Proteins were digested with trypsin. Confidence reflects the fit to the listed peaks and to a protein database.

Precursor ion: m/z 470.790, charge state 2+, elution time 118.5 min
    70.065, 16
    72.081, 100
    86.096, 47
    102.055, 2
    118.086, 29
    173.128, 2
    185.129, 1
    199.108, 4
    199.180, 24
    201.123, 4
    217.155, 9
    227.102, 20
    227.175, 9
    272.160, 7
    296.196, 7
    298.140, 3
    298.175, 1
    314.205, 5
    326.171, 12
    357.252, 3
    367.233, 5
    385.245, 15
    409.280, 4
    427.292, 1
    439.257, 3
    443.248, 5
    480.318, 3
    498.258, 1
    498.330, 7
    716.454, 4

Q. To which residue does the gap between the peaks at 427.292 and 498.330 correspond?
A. Measured gap 71.038 versus residue mass 71.037: a match to alanine (A).

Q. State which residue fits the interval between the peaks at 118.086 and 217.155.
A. Gap: 99.069 | Match: valine (V) | Residue mass: 99.068

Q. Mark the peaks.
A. 70.065: immonium P, 72.081: immonium V, 86.096: immonium L/I, 102.055: immonium E, 118.086: y(1), 173.128: internal-IS-CO, 185.129: internal-LA, 199.108: internal-PE-CO, 199.180: a(2), 201.123: internal-IS, 217.155: y(2), 227.102: internal-PE, 227.175: b(2), 272.160: internal-SLA, 296.196: b(3)-H2O, 298.140: internal-APE, 314.205: b(3), 326.171: internal-PEV, 385.245: internal-ISLA, 409.280: b(4)-H2O, 427.292: b(4), 443.248: y(4), 480.318: b(5)-H2O, 498.330: b(5)

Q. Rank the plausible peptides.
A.
#1 IISLAPEVV (prob. 99%)

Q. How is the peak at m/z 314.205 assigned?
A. The ion b(3) gives the peak at m/z 314.205; it corresponds to the first 3 residues (IIS), charge 1+.

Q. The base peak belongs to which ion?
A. The peak at m/z 72.081 comes from immonium V, that is, the immonium ion of valine.

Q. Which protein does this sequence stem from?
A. Large ribosomal subunit protein uL14 (rplN, P56039, Helicobacter pylori), residues 114 to 122.

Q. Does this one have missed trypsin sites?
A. The peptide contains none.